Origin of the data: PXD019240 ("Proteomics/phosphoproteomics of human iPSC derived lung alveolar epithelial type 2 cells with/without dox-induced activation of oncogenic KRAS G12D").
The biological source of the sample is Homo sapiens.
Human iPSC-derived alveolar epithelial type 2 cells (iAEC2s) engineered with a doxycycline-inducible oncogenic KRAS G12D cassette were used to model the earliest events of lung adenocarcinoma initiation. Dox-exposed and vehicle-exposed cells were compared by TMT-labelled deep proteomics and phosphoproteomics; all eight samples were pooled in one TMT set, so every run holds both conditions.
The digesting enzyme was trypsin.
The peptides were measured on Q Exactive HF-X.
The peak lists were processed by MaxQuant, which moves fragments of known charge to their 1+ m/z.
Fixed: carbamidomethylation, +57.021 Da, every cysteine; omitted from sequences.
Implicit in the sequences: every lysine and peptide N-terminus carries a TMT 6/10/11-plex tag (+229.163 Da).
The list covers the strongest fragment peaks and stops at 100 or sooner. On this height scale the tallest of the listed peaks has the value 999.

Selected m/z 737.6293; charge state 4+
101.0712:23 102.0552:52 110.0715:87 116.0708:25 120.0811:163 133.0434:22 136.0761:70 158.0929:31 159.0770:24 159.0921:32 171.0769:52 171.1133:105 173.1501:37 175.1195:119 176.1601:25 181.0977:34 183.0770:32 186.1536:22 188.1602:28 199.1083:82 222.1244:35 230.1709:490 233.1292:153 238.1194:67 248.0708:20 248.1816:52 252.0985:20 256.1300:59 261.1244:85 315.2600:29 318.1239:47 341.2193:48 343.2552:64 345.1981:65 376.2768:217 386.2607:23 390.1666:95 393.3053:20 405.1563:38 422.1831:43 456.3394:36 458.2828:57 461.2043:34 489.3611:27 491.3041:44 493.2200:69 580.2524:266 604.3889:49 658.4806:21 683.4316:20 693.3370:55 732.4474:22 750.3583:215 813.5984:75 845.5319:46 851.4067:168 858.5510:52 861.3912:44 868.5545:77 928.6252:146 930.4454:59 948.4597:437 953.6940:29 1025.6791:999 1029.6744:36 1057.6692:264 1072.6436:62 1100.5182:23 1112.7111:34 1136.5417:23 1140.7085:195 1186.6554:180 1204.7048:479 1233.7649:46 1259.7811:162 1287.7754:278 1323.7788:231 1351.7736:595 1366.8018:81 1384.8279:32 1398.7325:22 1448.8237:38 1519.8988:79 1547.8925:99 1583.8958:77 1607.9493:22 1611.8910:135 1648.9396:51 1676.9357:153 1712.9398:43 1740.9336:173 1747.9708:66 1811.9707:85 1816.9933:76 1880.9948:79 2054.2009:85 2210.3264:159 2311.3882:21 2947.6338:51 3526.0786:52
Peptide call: DILKEM[+15.9949]FPYEASTPTGISASCR
Estimated probability: 0.99
Mods: oxidation on M6
Formula: C123[13C]8H209N29[15N]2O41S2
Theoretical neutral mass: 2946.4873 Da
Intensity explained: 59%
Cleavages seen: 18 of 21
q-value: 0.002
From protein: Lamina-associated polypeptide 2, isoforms beta/gamma (TMPO, P42167)
Organism: Homo sapiens
Precursor neutral mass: 2946.488 Da
Order not shown by the fragments: L3-K4, S12-T13, S20-C21
Identified fragments: y1 (175.1195), y3 (422.1831), y4 (493.2200), y5 (580.2524), y6 (693.3370), y7 (750.3583), y8 (851.4067), y9 (948.4597), y11 (1136.5417), b1 (345.1981), b2 (458.2828), b4 (928.6252), b5 (1057.6692), b6 (1204.7048), b7 (1351.7736), b8 (1448.8237), b9 (1611.8910), b10 (1740.9336), b11 (1811.9707), y1-NH3 (158.0929), y2-NH3 (318.1239), y3-NH3 (405.1563), y9-H2O (930.4454), b6-CH4SO (1140.7085), b7-CH4SO (1287.7754), b8-CH4SO (1384.8279), b9-CH4SO (1547.8925), b10-CH4SO (1676.9357), b11-CH4SO (1747.9708), b12-H2O (1880.9948), a5 (1029.6744), a7 (1323.7788), a9 (1583.8958), a10 (1712.9398), internal PTG-H2O (238.1194), internal PTG (256.1300), internal PYE (390.1666), internal PYEA (461.2043), imm. E (102.0552), imm. F (120.0811), imm. C(cam) (133.0434), imm. Y (136.0761), intact tag (230.1709)